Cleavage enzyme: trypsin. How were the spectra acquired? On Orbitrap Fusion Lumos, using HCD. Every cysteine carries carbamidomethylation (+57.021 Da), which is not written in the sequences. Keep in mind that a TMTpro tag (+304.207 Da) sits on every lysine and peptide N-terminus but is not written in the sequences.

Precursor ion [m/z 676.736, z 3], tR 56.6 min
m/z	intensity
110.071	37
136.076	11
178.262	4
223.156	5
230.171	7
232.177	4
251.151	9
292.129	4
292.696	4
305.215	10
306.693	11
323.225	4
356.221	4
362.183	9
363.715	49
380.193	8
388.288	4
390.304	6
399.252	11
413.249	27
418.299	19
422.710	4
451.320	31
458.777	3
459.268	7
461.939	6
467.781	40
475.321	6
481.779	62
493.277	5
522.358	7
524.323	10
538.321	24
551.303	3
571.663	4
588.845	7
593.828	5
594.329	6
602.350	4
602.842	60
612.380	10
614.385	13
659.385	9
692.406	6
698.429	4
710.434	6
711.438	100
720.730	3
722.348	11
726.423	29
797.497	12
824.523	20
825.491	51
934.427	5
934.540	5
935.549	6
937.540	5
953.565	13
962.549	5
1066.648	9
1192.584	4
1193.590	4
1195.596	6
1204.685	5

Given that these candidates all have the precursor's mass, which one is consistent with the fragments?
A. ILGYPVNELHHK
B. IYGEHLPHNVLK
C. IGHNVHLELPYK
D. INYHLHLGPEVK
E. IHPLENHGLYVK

Which one? C, IGHNVHLELPYK.

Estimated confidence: 0.99
Fragment assignments:
| m/z | ion |
|---|---|
| 110.07 | imm H |
| 136.08 | imm Y |
| 223.16 | int(HL-CO) |
| 251.15 | int(HL) |
| 305.22 | cleaved tag |
| 306.69 | b3 2+ |
| 356.22 | y3 2+ |
| 362.18 | int(HLE-H2O) |
| 363.72 | b4 2+ |
| 380.19 | int(HLE) |
| 390.30 | a1 |
| 413.25 | b5 2+ |
| 418.30 | b1 |
| 451.32 | y1 |
| 475.32 | b2 |
| 481.78 | b6 2+ |
| 493.28 | int(HLEL) |
| 538.32 | b7 2+ |
| 594.33 | b8-NH3 2+ |
| 602.84 | b8 2+ |
| 612.38 | b3 |
| 614.39 | y2 |
| 659.39 | b9 2+ |
| 698.43 | a4 |
| 711.44 | y3 |
| 726.42 | b4 |
| 797.50 | a5 |
| 824.52 | y4 |
| 825.49 | b5 |
| 935.55 | y5-H2O |
| 953.57 | y5 |
| 962.55 | b6 |
| 1066.65 | y6 |
| 1204.69 | b8 |